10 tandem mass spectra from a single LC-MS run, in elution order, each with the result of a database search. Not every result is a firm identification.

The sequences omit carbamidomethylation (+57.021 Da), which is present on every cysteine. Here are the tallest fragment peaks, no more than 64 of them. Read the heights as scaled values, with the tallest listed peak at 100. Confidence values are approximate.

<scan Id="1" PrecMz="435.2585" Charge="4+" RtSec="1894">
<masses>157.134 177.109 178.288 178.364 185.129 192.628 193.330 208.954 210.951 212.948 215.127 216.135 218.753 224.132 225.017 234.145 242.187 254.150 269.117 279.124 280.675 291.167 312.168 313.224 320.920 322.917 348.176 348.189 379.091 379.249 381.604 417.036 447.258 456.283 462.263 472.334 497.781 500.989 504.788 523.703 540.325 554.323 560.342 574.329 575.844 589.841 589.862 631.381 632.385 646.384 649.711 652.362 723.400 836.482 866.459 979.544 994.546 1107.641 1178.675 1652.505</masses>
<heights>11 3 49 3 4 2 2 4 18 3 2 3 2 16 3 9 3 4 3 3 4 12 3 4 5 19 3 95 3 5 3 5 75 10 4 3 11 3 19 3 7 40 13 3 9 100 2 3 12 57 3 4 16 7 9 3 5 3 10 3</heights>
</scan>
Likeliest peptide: ALKE(me)PARPMVAIVGGSK - high, 85%
PTMs: methylation on E4 | Molecular formula: C77H136N22O21S | Monoisotopic mass: 1736.9971 Da | Mass error: +4.5 ppm | From protein: Phosphoglycerate kinase (pgk, Q8XD03)
What each peak is:
ion	m/z
y2	234.15
y3	291.17
y4	348.19
y5	447.26
y5++	224.13
y6	560.34
y6++	280.68
y7	631.38
b2	185.13
b3	313.22
b4	456.28
b9++	504.79
b10	1107.64
b10++	554.32
b11	1178.68
b11++	589.84
b12++	646.38
y2-H2O	216.14
y5-H2O++	215.13
a2	157.13
internal LK	242.19
internal PARPMV	652.36

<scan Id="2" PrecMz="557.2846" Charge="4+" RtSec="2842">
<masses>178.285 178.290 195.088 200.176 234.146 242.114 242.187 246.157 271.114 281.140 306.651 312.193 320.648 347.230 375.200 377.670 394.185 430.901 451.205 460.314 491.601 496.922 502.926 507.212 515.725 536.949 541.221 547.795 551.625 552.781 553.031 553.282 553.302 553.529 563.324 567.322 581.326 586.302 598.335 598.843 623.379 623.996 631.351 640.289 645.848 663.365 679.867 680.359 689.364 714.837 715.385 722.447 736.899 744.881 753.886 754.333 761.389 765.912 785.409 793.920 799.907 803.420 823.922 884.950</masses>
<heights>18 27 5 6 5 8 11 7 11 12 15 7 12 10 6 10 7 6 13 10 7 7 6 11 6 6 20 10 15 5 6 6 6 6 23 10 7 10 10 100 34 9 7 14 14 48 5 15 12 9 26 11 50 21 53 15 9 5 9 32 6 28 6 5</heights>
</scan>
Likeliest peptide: GHAQM(ox)VNFEALRPLAAEEAR - very high, 99%
PTMs: oxidation on M5 | Molecular formula: C95H152N30O30S | Monoisotopic mass: 2225.1011 Da | Mass error: +3.7 ppm | From protein: USG-1 protein (usg, P08390) | Peptide ends: one end was not made by the enzyme
What each peak is:
ion	m/z
y2	246.16
y3	375.20
y10++	563.32
y11++	598.84
y12++	663.37
y13++	736.90
y13+++	491.60
y14++	793.92
b2	195.09
b4	394.19
b5	541.22
b5++	271.11
b6	640.29
b6++	320.65
b7	754.33
b7++	377.67
b8++	451.21
b9++	515.73
y14-NH3++	785.41
b9-NH3++	507.21
parent-H2O++++	552.78
parent-NH3++++	553.03
parent-NH3++++ 13C	553.28
parent-NH3++++ 13C2	553.53

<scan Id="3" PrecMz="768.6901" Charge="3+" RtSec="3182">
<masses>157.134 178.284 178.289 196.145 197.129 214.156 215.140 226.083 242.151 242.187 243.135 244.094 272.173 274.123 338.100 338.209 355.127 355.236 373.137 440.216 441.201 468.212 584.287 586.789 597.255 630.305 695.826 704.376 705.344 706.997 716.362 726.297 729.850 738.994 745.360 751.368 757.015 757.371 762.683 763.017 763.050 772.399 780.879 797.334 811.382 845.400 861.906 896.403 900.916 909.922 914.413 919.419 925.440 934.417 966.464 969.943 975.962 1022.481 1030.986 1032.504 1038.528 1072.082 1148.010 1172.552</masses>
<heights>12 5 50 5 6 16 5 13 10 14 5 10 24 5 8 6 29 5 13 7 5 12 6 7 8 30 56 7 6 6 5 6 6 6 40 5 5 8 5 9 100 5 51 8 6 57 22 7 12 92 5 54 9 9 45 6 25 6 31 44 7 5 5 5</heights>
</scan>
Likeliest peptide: unassigned

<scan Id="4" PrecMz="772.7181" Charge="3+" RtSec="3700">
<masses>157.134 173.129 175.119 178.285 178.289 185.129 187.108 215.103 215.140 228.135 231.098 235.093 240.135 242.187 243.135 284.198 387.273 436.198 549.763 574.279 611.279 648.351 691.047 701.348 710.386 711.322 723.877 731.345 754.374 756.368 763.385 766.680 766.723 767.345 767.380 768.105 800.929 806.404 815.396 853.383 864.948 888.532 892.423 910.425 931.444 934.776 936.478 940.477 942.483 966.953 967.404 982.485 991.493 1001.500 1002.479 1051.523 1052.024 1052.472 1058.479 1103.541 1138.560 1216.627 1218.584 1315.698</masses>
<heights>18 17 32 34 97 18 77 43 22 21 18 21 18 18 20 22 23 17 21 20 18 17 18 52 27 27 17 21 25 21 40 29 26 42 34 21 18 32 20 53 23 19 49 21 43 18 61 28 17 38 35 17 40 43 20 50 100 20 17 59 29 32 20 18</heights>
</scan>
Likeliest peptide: DVTEE(me)EGNIVIYTEPTDLHK - very low, 35%
What each peak is:
ion	m/z
y6	710.39
y8	940.48
y9	1103.54
y10	1216.63
y11	1315.70
y15++	864.95
y16++	936.48
y18++	1051.52
y18+++	701.35
b2	215.10
a2	187.11
y18++ 13C	1052.02

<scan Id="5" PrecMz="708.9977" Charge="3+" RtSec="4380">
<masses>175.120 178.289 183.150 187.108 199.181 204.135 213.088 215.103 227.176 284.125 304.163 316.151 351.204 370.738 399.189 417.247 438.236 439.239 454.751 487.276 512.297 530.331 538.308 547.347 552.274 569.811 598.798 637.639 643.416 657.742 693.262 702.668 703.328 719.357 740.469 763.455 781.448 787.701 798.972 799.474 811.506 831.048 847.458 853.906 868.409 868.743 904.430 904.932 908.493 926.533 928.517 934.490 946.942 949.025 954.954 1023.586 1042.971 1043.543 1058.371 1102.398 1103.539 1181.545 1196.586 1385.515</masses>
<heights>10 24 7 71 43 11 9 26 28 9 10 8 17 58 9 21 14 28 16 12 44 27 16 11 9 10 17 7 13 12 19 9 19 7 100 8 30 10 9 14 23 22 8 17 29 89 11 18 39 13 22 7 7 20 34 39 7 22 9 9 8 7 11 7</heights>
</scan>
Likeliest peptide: DVTTGDTLCDPDAPIILER plus an aluminium ion in place of three protons (+23.958 Da), site not determined - high, 90%
From protein: Elongation factor G (fusA, P0A6N0)
What each peak is:
ion	m/z
y1	175.12
y2	304.16
y3	417.25
y4	530.33
y5	643.42
y6	740.47
y6++	370.74
y7	811.51
y8	926.53
y9	1023.59
y9++	512.30
y10++	569.81
b2	215.10
b3	316.15
b10	1102.40
b13	1385.52
y17-H2O++	946.94
b4-H2O	399.19
a2	187.11
parent-NH3+++	703.33
internal II-CO	199.18
internal DP	213.09
internal II	227.18
internal PDA	284.13

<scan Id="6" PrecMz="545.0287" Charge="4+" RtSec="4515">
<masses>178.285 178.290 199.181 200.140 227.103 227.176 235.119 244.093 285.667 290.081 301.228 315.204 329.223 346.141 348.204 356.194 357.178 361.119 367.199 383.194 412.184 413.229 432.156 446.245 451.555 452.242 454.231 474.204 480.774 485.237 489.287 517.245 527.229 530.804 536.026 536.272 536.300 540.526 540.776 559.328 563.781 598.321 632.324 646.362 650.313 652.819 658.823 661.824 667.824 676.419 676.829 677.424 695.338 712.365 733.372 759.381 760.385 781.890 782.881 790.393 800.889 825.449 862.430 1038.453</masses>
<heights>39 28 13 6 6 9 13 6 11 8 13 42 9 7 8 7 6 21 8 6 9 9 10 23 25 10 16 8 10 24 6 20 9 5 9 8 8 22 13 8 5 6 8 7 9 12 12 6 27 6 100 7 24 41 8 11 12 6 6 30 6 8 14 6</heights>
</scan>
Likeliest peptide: AGLNEINLPELQAGSSIMPAK and an aluminium ion in place of three protons (+23.958 Da), position not fixed by the fragments - high, 90%
From protein: Aspartate ammonia-lyase (aspA, Q8XDS0)
What each peak is:
ion	m/z
y3	315.20
y4	446.25
y5	559.33
y6	646.36
y7++	367.20
y13++	676.83
y14++	733.37
y15++	790.39
b4	356.19
b5	485.24
b6	598.32
b7	712.37
b8	825.45
y2-H2O	200.14
y13-H2O++	667.82
b7-NH3	695.34
parent-H2O++++	540.53
parent-NH3++++	540.78
internal NE	244.09
internal LNE	357.18

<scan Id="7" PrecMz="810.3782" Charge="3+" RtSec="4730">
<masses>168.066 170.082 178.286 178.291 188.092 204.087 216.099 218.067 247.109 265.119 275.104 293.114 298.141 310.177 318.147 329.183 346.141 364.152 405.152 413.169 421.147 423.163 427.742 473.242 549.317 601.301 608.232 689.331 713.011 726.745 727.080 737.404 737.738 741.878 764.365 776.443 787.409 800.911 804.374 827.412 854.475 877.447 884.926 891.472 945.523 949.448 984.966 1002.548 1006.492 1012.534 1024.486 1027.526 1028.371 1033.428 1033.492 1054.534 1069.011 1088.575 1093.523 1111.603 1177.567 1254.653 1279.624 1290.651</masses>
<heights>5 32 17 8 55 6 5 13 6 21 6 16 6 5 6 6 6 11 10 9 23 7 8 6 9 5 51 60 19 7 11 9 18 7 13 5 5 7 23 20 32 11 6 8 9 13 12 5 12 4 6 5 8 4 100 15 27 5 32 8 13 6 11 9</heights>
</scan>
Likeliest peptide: EYAPAEDPGVVSVSEIYQYYK with a sodium ion in place of a proton (+21.982 Da) (unlocalised) - high, 90%
From protein: Transaldolase B (talB, P0A871)
What each peak is:
ion	m/z
y2	310.18
y3	473.24
y4	601.30
y5	764.37
y6	877.45
y7	1006.49
y8	1093.52
y10	1279.62
y15++	884.93
y16++	949.45
y17++	984.97
y18++	1033.49
y18+++	689.33
y19++	1069.01
y19+++	713.01
b2	293.11
b3	364.15
y18-H2O++	1024.49
b2-H2O	275.10
b3-H2O	346.14
b10-H2O	1033.43
a2	265.12
parent-H2O+++	804.37
internal PAE	298.14

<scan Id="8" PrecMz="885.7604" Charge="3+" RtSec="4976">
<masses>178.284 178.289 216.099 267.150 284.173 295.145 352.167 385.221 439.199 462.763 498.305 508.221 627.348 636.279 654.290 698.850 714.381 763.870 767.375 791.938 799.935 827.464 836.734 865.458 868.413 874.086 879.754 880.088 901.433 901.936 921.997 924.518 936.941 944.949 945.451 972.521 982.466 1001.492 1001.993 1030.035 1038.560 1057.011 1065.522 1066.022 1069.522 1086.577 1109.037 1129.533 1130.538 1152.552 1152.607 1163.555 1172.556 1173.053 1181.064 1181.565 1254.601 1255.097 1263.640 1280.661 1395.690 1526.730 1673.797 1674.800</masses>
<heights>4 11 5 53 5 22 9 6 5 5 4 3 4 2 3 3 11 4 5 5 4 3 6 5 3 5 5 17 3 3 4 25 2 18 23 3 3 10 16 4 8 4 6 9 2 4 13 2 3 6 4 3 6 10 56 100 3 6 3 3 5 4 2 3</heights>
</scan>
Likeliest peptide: FFGSSQLSQFMDQNNPLSEITHK - very high, 99%
PTMs: none | Molecular formula: C117H175N31O38S | Monoisotopic mass: 2654.2435 Da | Mass error: +6.0 ppm | From protein: DNA-directed RNA polymerase subunit beta (rpoB, P0A8V4) | Peptide ends: one end was not made by the enzyme
What each peak is:
ion	m/z
y2	284.17
y3	385.22
y4	498.31
y5	627.35
y6	714.38
y7	827.46
y8	924.52
y8++	462.76
y9	1038.56
y10	1152.61
y11	1280.66
y12	1395.69
y13	1526.73
y13++	763.87
y14	1673.80
y15++	901.43
y16++	944.95
y17++	1001.49
y18++	1065.52
y19++	1109.04
y20++	1152.55
y21++	1181.06
y22++	1254.60
y22+++	836.73
b2	295.15
b3	352.17
b4	439.20
b6	654.29
b7	767.38
b9	982.47
b10	1129.53
y11-NH3	1263.64
y18-NH3++	1057.01
y21-NH3++	1172.56
b5-H2O	508.22
b6-H2O	636.28
a2	267.15
parent-H2O+++	879.75
parent-NH3+++	880.09
internal SQ	216.10
y15++ 13C	901.94
y16++ 13C	945.45
y17++ 13C	1001.99
y18++ 13C	1066.02
b10 13C	1130.54
y21-NH3++ 13C	1173.05
y21++ 13C	1181.57
y22++ 13C	1255.10
y14 13C	1674.80

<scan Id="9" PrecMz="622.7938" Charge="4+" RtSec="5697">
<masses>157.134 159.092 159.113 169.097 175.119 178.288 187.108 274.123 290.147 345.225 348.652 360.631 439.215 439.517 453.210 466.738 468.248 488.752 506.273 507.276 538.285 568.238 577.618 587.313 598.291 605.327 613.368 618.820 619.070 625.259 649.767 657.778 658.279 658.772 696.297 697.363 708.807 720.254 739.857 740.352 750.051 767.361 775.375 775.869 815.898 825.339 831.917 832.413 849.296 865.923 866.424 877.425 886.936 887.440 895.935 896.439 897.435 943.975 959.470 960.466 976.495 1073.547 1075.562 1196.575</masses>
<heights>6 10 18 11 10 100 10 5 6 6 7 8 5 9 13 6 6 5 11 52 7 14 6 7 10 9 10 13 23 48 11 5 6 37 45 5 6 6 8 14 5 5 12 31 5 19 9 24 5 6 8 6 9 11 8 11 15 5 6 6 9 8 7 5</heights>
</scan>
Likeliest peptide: SVLCIGGSWLVPADALEAGDYDR + an aluminium ion in place of three protons (+23.958 Da) (site open) - high, 90%
From protein: KHG/KDPG aldolase (eda, P0A957)
What each peak is:
ion	m/z
y1	175.12
y2	290.15
y3	453.21
y4	568.24
y5	625.26
y6	696.30
y6++	348.65
y7	825.34
y12++	658.77
b2	187.11
b9	960.47
b10	1073.55
y12-H2O++	649.77
b2-H2O	169.10
a2	159.11
immonium W	159.09

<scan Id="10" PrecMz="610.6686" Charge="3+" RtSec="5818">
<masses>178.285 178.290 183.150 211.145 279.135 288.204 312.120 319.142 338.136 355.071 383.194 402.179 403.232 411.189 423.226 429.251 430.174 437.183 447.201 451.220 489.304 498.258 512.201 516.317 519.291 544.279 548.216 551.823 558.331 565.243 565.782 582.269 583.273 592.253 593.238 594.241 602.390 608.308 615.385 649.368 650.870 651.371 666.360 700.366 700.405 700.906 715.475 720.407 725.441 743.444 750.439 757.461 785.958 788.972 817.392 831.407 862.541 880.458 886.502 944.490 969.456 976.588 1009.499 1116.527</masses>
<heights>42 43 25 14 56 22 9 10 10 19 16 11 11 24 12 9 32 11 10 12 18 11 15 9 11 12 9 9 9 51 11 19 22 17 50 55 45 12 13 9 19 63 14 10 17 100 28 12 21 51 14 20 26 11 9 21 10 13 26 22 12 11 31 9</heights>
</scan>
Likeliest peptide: E(me)RAEISMLE(me)GAVLDIR - very low, 35%; or ERAE(me)ISMLE(me)GAVLDIR - very low, 35%; or ER(me)AEISMLE(me)GAVLDIR - very low, 20%
Too few site-determining ions to place the modification firmly.
From protein: Glutathione S-transferase class-mu 26 kDa isozyme (P08515)
What each peak is (first sequence):
ion	m/z
y2	288.20
y3	403.23
y4	516.32
y5	615.39
y7	743.44
y8	886.50
b6	700.37
b7	831.41
b8	944.49
b9++	544.28
b11++	608.31

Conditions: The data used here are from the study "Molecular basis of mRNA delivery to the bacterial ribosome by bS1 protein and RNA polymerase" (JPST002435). This one is from Escherichia coli. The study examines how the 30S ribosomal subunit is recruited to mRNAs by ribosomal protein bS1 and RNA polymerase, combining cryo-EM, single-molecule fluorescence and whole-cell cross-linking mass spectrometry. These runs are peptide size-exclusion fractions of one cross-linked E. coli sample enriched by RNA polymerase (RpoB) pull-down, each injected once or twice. Sample conditions: fraction: peptide SEC fraction 8. The digesting enzyme was trypsin. Instrument: Orbitrap Fusion Lumos, HCD.